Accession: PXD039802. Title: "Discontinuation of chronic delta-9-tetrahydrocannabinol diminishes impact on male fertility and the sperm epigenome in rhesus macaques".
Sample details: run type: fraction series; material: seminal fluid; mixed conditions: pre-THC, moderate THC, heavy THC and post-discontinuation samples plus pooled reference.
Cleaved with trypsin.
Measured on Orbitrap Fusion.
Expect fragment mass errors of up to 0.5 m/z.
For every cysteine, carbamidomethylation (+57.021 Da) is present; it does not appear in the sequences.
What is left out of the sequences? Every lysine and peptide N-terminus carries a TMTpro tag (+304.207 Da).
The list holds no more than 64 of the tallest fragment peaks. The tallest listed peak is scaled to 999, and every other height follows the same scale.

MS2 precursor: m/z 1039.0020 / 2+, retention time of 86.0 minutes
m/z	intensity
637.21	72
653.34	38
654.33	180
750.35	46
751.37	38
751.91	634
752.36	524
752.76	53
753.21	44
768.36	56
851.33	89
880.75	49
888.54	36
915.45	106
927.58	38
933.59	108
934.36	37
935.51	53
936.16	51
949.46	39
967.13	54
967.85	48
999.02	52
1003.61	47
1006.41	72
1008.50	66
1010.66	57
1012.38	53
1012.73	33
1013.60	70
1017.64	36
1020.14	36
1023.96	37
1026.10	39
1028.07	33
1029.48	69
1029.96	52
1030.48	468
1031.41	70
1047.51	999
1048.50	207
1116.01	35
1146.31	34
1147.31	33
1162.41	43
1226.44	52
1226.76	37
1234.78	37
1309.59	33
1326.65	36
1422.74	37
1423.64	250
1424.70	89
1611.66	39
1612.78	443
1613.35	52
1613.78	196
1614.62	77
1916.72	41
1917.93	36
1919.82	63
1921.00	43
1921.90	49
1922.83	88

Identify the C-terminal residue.
It is arginine (R).

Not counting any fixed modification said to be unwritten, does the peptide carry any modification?
Modifications to report: none.

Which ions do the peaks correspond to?
- 1047.51: y(9)
- 1423.64: y(12)
- 1048.50: y(9) M+1
- 654.33: b(3)
- 915.45: b(5)
- 1424.70: y(12) M+1
- 851.33: y(7)
- 637.21: y(5)
- 1029.48: y(9)-H2O
- 768.36: b(4)
- 1012.38: b(6)-H2O
- 1029.96: precursor-H2O^2
- 1226.44: b(8)
- 1422.74: b(10)-H2O

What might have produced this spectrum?
  SFDNFDPVTLSSCQR | almost certain

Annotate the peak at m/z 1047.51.
The peak at m/z 1047.51 belongs to y(9), i.e. the last 9 residues (PVTLSSCQR), charge 1+.

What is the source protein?
Pappalysin-1 (PAPPA, F6ZUN7), residues 1180 to 1194 (shared; other genes: 1).

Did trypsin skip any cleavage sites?
No.

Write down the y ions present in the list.
y5, y7, y9 and y12.